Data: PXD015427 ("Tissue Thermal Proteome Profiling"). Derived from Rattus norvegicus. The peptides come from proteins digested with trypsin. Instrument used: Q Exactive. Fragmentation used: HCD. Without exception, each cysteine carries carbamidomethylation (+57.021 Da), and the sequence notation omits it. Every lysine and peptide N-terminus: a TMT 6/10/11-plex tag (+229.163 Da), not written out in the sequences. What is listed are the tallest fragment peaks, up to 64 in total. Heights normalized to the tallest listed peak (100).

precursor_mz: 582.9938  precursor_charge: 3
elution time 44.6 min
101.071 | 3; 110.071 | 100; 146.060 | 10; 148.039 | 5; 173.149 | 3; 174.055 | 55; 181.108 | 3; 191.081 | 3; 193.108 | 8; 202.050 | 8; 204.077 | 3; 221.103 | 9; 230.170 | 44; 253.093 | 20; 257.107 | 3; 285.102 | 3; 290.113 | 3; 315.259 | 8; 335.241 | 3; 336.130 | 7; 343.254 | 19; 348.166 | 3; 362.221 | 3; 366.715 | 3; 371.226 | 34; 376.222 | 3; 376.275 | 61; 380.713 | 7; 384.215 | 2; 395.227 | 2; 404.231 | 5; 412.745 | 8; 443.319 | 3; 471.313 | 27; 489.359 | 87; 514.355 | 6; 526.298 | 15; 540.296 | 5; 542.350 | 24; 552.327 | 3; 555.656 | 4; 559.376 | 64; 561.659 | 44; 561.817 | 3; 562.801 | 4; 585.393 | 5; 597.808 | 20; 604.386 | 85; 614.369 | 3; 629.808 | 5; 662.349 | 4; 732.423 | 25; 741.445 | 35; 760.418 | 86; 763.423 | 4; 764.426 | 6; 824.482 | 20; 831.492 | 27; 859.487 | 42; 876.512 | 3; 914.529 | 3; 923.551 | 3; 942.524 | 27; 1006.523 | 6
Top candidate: LQAW[Dioxidation]VM[Oxidation]HDIK
Estimated probability: 0.90
Other contenders: n/a
Error: +3.2 ppm
Matched intensity: 74%
Bond coverage: 9 of 9
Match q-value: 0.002
Protein match: ADP-ribosyl cyclase/cyclic ADP-ribose hydrolase 1 (Cd38, Q64244)
Residues: 241-250
Precursor neutral mass: 1745.960 Da
Residues whose order the peaks leave open: none
Fragment assignments: imm Q 101.071; imm H 110.071; cleaved tag 230.170; int. HD 253.093; int. M[Oxidation]H-CO 257.107; int. M[Oxidation]H 285.102; int. AW[Dioxidation] 290.113; a1 315.259; b1 343.254; y4-H2O++ 362.221; y4++ 371.226; y1 376.275; a2 443.319; b2 471.313; y2 489.359; a3 514.355; b3 542.350; prec-CH4SO+++ 561.659; y3 604.386; b8++ 629.808; a4 732.423; y4 741.445; b4 760.418; y5-CH4SO 824.482; a5 831.492; b5 859.487; y6-CH4SO 923.551; b6-CH4SO 942.524; b6 1006.523